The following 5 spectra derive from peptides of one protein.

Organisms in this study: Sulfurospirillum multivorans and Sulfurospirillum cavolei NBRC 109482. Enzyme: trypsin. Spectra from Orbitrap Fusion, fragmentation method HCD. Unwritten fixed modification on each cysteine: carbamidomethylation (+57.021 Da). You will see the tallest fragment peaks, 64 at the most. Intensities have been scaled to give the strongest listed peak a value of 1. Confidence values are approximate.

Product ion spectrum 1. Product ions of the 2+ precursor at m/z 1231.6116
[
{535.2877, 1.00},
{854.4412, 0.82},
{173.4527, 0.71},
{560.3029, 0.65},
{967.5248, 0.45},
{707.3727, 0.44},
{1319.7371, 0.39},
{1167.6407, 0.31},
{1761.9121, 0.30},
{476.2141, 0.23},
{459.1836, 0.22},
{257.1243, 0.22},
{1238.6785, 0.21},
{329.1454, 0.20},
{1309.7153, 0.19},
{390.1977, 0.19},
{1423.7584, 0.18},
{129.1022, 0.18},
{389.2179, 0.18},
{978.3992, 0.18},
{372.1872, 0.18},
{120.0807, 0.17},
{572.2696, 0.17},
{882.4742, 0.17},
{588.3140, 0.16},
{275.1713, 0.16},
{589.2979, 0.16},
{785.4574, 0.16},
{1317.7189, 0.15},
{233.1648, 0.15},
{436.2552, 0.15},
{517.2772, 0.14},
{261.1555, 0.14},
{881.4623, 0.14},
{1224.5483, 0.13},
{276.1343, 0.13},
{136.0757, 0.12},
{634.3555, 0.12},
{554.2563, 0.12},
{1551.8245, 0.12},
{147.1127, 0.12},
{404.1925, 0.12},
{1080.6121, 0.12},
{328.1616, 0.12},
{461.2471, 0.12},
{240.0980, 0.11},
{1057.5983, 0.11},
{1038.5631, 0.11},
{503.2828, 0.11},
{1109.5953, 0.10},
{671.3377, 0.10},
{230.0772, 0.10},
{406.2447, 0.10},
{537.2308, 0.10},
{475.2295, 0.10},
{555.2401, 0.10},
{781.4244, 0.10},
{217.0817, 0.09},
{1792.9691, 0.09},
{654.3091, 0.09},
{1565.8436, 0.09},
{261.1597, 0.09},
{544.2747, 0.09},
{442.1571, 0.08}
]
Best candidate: IFQQACYQNAASIIFFGIENK (prob. 0.99)
Fragment annotation: 854.4412 = y7, 560.3029 = y5, 967.5248 = y8, 707.3727 = y6, 1167.6407 = y10, 257.1243 = int. QQ, 1238.6785 = y11, 1309.7153 = y12, 390.1977 = y3, 1423.7584 = y13, 129.1022 = y1-H2O, 389.2179 = b3, 372.1872 = y3-H2O, 120.0807 = F immonium, 588.3140 = b5, 233.1648 = a2, 517.2772 = b4, 261.1555 = y2, 1224.5483 = b10, 276.1343 = int. FQ, 136.0757 = Y immonium, 1551.8245 = y14, 147.1127 = y1, 404.1925 = int. FQQ, 1080.6121 = y9, 328.1616 = int. QQA, 503.2828 = y4, 475.2295 = int. FQQA, 261.1597 = b2
Probable second peptide in the scan: GNADTIVGGIM(ox)VPIAGVTFVPYAGK, 2+, precursor 1232.15. Ions: 275.1713 = y3, 459.1836 = b5, 535.2877 = y5, 572.2696 = b6, 634.3555 = y6, 671.3377 = b7, 781.4244 = y7, 882.4742 = y8, 1038.5631 = y10, 1109.5953 = y11, 1319.7371 = y13, 1565.8436 = y15, 1792.9691 = y18

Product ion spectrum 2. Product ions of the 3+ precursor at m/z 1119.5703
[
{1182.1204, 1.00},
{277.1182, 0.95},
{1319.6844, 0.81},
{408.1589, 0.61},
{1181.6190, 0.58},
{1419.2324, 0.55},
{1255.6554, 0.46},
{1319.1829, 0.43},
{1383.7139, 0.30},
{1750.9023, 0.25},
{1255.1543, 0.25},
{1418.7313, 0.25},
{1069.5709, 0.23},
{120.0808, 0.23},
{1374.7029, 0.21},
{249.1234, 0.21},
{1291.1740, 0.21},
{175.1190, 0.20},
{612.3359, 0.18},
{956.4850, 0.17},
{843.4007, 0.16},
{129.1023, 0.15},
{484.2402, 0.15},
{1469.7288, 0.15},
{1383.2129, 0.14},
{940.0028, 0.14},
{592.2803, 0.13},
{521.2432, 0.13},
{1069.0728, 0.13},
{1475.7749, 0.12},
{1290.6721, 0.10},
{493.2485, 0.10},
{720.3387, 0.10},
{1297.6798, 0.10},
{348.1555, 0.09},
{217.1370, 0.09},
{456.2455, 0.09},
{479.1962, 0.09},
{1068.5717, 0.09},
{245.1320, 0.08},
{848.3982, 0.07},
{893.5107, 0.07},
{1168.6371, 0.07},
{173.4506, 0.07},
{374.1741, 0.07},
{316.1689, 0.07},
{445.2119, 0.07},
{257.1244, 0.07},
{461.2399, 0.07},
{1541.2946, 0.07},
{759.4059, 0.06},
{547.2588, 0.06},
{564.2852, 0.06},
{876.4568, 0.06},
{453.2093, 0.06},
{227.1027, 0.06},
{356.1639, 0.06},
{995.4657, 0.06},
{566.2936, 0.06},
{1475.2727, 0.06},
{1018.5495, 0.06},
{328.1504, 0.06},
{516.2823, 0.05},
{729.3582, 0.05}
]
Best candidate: FEMLAQGAFPETGVKPAIGDEVIINYLYDR (prob. 0.99)
Fragment annotation: 1182.1204 = y21 2+ isotope, 277.1182 = b2, 1319.6844 = y24 2+ isotope, 408.1589 = b3, 1181.6190 = y21 2+, 1419.2324 = y26 2+ isotope, 1255.6554 = y22 2+ isotope, 1319.1829 = y24 2+, 1383.7139 = y25 2+ isotope, 1750.9023 = y15, 1255.1543 = y22 2+, 1418.7313 = y26 2+, 1069.5709 = y8, 120.0808 = F immonium, 1374.7029 = y25-NH3 2+, 249.1234 = a2, 1291.1740 = y23 2+ isotope, 175.1190 = y1, 612.3359 = int. PETGVK, 956.4850 = y7, 843.4007 = y6, 484.2402 = int. PETGV, 1469.7288 = y12, 1383.2129 = y25 2+, 940.0028 = y16 2+, 592.2803 = b5, 521.2432 = b4, 1069.0728 = y19 2+ isotope, 1475.7749 = y27 2+ isotope, 1290.6721 = y23 2+, 493.2485 = a4, 720.3387 = b6, 1297.6798 = y10, 217.1370 = int. ML-CO, 1068.5717 = y19 2+, 245.1320 = int. ML, 848.3982 = b8, 1168.6371 = y9, 374.1741 = int. EML, 316.1689 = int. MLA, 445.2119 = int. EMLA, 257.1244 = int. AQG, 564.2852 = a5, 453.2093 = y3, 227.1027 = int. PE, 356.1639 = int. EML-H2O, 995.4657 = b9, 566.2936 = y4, 1475.2727 = y27 2+, 328.1504 = int. PET, 729.3582 = y5

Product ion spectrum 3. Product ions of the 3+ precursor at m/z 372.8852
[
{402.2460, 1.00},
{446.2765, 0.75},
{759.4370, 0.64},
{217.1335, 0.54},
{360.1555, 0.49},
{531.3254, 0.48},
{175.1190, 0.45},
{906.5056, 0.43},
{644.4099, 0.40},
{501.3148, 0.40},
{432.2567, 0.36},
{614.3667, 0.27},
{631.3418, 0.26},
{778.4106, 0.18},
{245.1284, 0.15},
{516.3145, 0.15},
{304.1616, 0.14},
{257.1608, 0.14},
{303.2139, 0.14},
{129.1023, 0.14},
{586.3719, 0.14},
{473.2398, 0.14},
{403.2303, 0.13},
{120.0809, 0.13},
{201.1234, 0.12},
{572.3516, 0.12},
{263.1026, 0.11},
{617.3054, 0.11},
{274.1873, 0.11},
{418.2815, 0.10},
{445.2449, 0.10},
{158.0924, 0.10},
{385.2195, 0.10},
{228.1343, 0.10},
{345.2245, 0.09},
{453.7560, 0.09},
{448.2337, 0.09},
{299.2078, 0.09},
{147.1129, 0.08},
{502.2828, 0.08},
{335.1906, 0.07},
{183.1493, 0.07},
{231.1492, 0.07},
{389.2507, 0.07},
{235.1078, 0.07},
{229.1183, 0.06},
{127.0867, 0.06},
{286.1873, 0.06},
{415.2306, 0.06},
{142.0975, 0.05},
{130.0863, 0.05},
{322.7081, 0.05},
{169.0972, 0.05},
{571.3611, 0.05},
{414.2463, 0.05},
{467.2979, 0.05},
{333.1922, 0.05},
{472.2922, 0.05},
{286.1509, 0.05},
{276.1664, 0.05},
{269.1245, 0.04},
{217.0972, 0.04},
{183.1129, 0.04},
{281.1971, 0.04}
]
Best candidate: LPFDIVERK (prob. 0.99)
Fragment annotation: 759.4370 = y6, 360.1555 = int. PFD, 531.3254 = y4, 906.5056 = y7, 644.4099 = y5, 432.2567 = y3, 257.1608 = y4-H2O 2+, 303.2139 = y2, 129.1023 = y1-H2O, 473.2398 = b4, 120.0809 = F immonium, 445.2449 = y7-NH3 2+, 385.2195 = int. VER, 453.7560 = y7 2+, 147.1129 = y1, 502.2828 = y8 2+, 335.1906 = y8 3+, 183.1493 = a2, 286.1873 = y2-NH3, 415.2306 = y3-NH3, 130.0863 = y1-NH3, 322.7081 = y5 2+, 414.2463 = y3-H2O
Probable second peptide in the scan: KGLFPAVGAVR, 3+, precursor 372.23. Ions: 175.1190 = y1, 274.1873 = y2, 299.2078 = b3, 345.2245 = y3, 402.2460 = y4, 446.2765 = b4, 501.3148 = y5, 572.3516 = y6, 614.3667 = b6

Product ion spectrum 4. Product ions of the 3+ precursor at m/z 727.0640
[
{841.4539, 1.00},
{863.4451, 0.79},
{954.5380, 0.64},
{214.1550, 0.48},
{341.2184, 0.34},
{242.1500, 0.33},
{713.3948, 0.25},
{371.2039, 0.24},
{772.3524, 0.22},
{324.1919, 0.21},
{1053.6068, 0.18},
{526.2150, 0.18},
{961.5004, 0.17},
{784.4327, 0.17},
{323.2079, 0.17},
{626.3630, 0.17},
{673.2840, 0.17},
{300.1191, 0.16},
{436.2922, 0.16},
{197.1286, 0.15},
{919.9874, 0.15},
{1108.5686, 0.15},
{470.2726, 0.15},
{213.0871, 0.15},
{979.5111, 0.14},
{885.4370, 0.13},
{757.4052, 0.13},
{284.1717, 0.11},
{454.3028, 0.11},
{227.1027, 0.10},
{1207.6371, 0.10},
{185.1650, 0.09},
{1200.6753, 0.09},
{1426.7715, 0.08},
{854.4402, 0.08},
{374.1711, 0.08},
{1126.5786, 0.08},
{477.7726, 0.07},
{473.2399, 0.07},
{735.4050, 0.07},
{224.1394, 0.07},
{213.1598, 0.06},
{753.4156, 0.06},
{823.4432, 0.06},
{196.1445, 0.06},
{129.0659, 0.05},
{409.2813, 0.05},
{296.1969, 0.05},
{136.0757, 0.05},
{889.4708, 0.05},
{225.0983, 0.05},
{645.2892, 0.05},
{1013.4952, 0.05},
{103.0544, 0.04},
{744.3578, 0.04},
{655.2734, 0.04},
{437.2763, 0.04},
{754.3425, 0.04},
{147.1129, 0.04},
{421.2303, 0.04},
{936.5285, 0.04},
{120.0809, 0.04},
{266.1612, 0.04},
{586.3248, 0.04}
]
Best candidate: QIVIPDSPEFVLGASGVVSHK (prob. 0.99)
Fragment annotation: 841.4539 = y9, 863.4451 = y17 2+, 954.5380 = y10, 214.1550 = a2, 341.2184 = b3, 242.1500 = b2, 713.3948 = y7, 371.2039 = y3, 324.1919 = b3-NH3, 1053.6068 = y11, 526.2150 = int. PDSPE, 961.5004 = b9-H2O, 784.4327 = y8, 323.2079 = b3-H2O, 626.3630 = y6, 673.2840 = int. PDSPEF, 300.1191 = int. PDS, 436.2922 = b4-H2O, 919.9874 = y18 2+, 1108.5686 = b10-H2O, 470.2726 = y4, 213.0871 = int. PD, 979.5111 = b9, 757.4052 = y15 2+, 284.1717 = y2, 454.3028 = b4, 227.1027 = int. PE, 1207.6371 = b11-H2O, 185.1650 = int. IV-CO, 1200.6753 = y12, 1426.7715 = y14, 854.4402 = y17-H2O 2+, 374.1711 = int. PEF, 1126.5786 = b10, 477.7726 = y10 2+, 473.2399 = int. PEFV, 735.4050 = b7-H2O, 224.1394 = b2-H2O, 213.1598 = int. IV, 753.4156 = b7, 823.4432 = y9-H2O, 129.0659 = int. GA, 225.0983 = int. SH, 437.2763 = b4-NH3, 147.1129 = y1, 421.2303 = y9 2+, 936.5285 = y10-H2O, 120.0809 = F immonium, 266.1612 = y2-H2O, 586.3248 = int. PEFVL

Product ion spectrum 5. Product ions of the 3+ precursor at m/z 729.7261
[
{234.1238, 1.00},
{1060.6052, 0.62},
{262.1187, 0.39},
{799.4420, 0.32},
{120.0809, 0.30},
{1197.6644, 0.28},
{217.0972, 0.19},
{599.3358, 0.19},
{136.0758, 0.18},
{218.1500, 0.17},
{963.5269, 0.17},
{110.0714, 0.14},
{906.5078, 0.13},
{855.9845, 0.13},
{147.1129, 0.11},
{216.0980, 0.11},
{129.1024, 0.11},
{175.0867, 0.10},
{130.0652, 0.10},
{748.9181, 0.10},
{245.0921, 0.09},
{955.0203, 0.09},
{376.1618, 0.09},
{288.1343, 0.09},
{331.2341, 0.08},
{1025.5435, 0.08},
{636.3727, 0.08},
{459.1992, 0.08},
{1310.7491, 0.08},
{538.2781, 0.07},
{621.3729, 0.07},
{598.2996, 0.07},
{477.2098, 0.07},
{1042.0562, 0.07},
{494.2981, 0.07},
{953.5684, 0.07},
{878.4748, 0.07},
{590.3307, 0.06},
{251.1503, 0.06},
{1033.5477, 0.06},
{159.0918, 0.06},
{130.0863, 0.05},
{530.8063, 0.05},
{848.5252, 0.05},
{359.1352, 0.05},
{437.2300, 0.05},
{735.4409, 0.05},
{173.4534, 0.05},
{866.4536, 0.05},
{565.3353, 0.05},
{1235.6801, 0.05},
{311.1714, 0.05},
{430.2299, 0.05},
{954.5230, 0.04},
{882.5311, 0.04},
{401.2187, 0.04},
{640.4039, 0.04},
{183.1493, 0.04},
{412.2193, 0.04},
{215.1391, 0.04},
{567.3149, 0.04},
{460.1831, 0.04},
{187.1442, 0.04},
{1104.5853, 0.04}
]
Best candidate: NFNTITWIHPDIVAAYLAK (prob. 0.99)
Fragment annotation: 234.1238 = a2, 1060.6052 = y10, 262.1187 = b2, 799.4420 = y14 2+, 120.0809 = F immonium, 1197.6644 = y11, 599.3358 = y11 2+, 136.0758 = Y immonium, 218.1500 = y2, 963.5269 = y17 2+, 110.0714 = H immonium, 906.5078 = y16 2+, 855.9845 = y15 2+, 147.1129 = y1, 216.0980 = int. NT, 129.1024 = y1-H2O, 748.9181 = y13 2+, 245.0921 = b2-NH3, 955.0203 = y17-NH3 2+, 376.1618 = b3, 288.1343 = int. TW, 331.2341 = y3, 636.3727 = y6, 459.1992 = b4-H2O, 1310.7491 = y12, 538.2781 = int. TWIH, 477.2098 = b4, 494.2981 = y4, 590.3307 = y11-H2O 2+, 251.1503 = int. IH, 159.0918 = W immonium, 130.0863 = y1-NH3, 530.8063 = y10 2+, 848.5252 = y8, 359.1352 = b3-NH3, 437.2300 = int. WIH, 735.4409 = y7, 565.3353 = y5, 430.2299 = int. NTIT, 954.5230 = y17-H2O 2+, 401.2187 = int. ITW, 215.1391 = int. TI, 567.3149 = int. PDIVAA, 460.1831 = b4-NH3, 187.1442 = int. TI-CO

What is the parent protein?
Plasminogen-binding protein PgbA N-terminal domain-containing protein (SMUL_2228, A0AA86APW5, Sulfurospirillum multivorans).

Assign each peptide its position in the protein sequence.
QIVIPDSPEFVLGASGVVSHK (37-57), FEMLAQGAFPETGVKPAIGDEVIINYLYDR (86-115), NFNTITWIHPDIVAAYLAK (132-150), IFQQACYQNAASIIFFGIENK (160-180), LPFDIVERK (256-264).

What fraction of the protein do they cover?
100 of 269 residues, which is 37%.